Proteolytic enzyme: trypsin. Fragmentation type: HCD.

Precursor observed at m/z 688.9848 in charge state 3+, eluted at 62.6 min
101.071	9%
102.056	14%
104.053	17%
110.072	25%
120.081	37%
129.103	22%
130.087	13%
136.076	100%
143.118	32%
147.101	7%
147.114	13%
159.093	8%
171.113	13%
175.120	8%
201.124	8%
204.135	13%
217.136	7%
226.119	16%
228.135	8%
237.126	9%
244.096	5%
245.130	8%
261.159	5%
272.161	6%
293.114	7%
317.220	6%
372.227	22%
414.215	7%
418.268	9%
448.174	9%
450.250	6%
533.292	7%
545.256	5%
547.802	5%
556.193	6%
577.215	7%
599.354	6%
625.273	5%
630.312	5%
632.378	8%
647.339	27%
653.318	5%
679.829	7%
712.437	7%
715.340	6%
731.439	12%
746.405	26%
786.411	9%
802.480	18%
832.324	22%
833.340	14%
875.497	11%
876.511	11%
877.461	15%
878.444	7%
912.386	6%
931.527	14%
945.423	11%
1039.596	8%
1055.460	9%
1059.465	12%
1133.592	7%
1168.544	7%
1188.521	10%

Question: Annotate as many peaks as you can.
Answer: y1 (147.114), y2 (204.135), y3 (317.220), y4 (418.268), y5 (533.292), y6 (647.339), y7 (746.405), y8 (877.461), b3 (414.215), b4 (545.256), b7 (832.324), b8 (945.423), b9 (1059.465), b10 (1188.521), y1-H2O (129.103), y1-NH3 (130.087), y4-NH3²⁺ (201.124), y6-NH3 (630.312), LG-CO internal (143.118), LG internal (171.113), LN internal (228.135), NE internal (244.096), TLG internal (272.161), immonium E (102.056), immonium M (104.053), immonium H (110.072), immonium Y (136.076)

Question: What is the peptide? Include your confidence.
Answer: {"LYHMGDDLNEMVNDTLGK": 0.99}

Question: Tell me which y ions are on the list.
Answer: y1, y2, y3, y4, y5, y6, y7 and y8.

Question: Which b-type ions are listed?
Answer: b3, b4, b7, b8, b9 and b10.

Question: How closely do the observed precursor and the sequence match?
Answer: Error +1.6 ppm vs. calculated m/z 688.9837.

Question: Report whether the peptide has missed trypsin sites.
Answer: Count: 0.